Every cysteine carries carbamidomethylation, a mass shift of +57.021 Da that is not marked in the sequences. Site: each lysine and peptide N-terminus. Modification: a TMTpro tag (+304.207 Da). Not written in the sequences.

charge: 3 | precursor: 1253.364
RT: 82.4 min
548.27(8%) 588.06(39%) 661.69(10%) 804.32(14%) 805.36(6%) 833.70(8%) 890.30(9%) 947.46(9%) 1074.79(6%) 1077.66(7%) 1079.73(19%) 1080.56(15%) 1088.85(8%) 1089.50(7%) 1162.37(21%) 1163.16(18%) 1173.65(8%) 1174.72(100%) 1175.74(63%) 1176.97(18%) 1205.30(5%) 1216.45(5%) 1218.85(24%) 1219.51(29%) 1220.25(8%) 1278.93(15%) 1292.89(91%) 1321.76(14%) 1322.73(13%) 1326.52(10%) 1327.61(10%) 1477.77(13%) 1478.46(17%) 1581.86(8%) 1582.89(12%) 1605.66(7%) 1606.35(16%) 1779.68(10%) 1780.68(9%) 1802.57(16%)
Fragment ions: 548.27 -> y2 | 588.06 -> y5²⁺ | 661.69 -> y6²⁺ | 804.32 -> b4 | 805.36 -> b4 13C | 833.70 -> b12²⁺ | 890.30 -> b13²⁺ | 947.46 -> b15²⁺ or y21-NH3³⁺ | 1077.66 -> y4 | 1079.73 -> b18-H2O²⁺ | 1088.85 -> b18²⁺ | 1162.37 -> b19²⁺ | 1174.72 -> y5 | 1175.74 -> y5 13C | 1216.45 -> y17²⁺ | 1218.85 -> b20²⁺ | 1321.76 -> y6 | 1322.73 -> y6 13C | 1326.52 -> b9 | 1327.61 -> b9 13C | 1477.77 -> y22²⁺ | 1581.86 -> y8 | 1605.66 -> b24²⁺
Peptide call: THTCPPCPAPELLGGPSVFLFPPKPK picked at isotope +1 (prob. 0.90)
PTMs: only the fixed ones
Chemical formula: C156[13C]21H277N35[15N]6O43S2
Calculated monoisotopic mass: 3756.0717 Da
Explained intensity: 59%
Bonds covered: 10 of 25
Neutral mass: 3757.070 Da (M+1 peak)
Residues the ladder does not order: T1-C4, P5-A9, P10-L12, G14-V18, P23-K24, P25-K26

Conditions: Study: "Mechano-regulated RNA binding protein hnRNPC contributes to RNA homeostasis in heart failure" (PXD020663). The analysed material came from Homo sapiens. Peptides were generated by digestion with trypsin. Note that the data were acquired on Orbitrap Fusion Lumos with CID fragmentation. Expect fragment mass errors of up to 0.5 m/z.